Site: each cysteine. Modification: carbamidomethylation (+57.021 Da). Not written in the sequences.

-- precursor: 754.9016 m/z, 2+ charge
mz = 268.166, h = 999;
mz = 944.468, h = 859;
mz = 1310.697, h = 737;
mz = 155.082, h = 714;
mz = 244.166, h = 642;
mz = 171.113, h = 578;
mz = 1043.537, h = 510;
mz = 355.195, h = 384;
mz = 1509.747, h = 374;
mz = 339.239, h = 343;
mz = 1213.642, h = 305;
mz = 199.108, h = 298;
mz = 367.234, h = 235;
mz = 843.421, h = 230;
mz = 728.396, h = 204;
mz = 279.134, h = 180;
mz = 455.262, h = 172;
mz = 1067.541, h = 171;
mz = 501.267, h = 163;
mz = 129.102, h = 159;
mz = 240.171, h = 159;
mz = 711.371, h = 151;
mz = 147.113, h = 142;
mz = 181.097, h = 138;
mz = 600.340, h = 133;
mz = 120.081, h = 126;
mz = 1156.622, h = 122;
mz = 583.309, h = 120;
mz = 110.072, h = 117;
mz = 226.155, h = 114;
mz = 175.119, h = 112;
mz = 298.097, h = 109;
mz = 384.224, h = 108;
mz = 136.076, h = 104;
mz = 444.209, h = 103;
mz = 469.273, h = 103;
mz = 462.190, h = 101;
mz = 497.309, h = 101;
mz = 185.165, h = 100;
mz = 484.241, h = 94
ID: PTPGLVTDQVQEPK (confident)
Formula: C66H109N17O23; Theoretical neutral mass: 1507.7882 Da; Error: +0.3 ppm; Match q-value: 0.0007
Matched peaks:
- 129.102: y1-H2O
- 147.113: y1
- 155.082: internal-PG
- 171.113: a2
- 181.097: b2-H2O
- 199.108: b2
- 226.155: y2-H2O
- 244.166: y2
- 268.166: a3
- 355.195: y3-H2O
- 367.234: internal-PGLV
- 444.209: internal-VTDQ
- 484.241: y4-NH3
- 501.267: y4
- 583.309: y5-NH3
- 600.340: y5
- 711.371: y6-NH3
- 728.396: y6
- 843.421: y7
- 944.468: y8
- 1043.537: y9
- 1156.622: y10
- 1213.642: y11
- 1310.697: y12

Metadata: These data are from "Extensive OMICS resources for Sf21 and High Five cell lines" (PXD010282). Species in the dataset: Spodoptera frugiperda and Trichoplusia ni. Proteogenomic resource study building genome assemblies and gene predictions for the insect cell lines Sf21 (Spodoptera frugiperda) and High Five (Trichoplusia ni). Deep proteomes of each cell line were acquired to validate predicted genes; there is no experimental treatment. Proteins were digested with trypsin. Processing: isotope clusters collapsed and converted to charge 1; other peaks left as measured.